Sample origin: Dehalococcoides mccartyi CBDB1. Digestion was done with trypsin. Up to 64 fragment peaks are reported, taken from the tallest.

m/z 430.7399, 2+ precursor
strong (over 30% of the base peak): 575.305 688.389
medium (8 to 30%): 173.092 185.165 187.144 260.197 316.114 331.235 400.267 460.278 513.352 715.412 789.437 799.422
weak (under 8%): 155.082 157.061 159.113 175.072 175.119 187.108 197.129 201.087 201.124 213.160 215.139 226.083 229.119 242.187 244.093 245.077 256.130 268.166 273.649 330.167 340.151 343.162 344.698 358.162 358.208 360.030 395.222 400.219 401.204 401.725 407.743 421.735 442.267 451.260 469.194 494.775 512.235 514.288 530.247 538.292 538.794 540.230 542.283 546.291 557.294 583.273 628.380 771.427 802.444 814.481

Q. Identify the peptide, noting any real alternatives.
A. ATIDEALK
Match confidence: 99%

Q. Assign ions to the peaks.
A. {"260.20": "y2", "331.24": "y3", "460.28": "y4", "575.31": "y5", "688.39": "y6", "344.70": "y6^2+", "789.44": "y7", "395.22": "y7^2+", "173.09": "b2", "401.20": "b4", "530.25": "b5", "242.19": "y2-H2O", "442.27": "y4-H2O", "557.29": "y5-H2O", "771.43": "y7-H2O", "155.08": "b2-H2O", "268.17": "b3-H2O", "512.24": "b5-H2O", "583.27": "b6-H2O", "421.74": "prec-H2O^2+", "187.14": "int(TI-CO)", "197.13": "int(TI-H2O)", "201.09": "int(EA)", "201.12": "int(ID-CO)", "215.14": "int(TI)", "229.12": "int(ID)", "245.08": "int(DE)", "316.11": "int(DEA)", "330.17": "int(TID)", "340.15": "int(IDE-H2O)", "358.16": "int(IDE)"}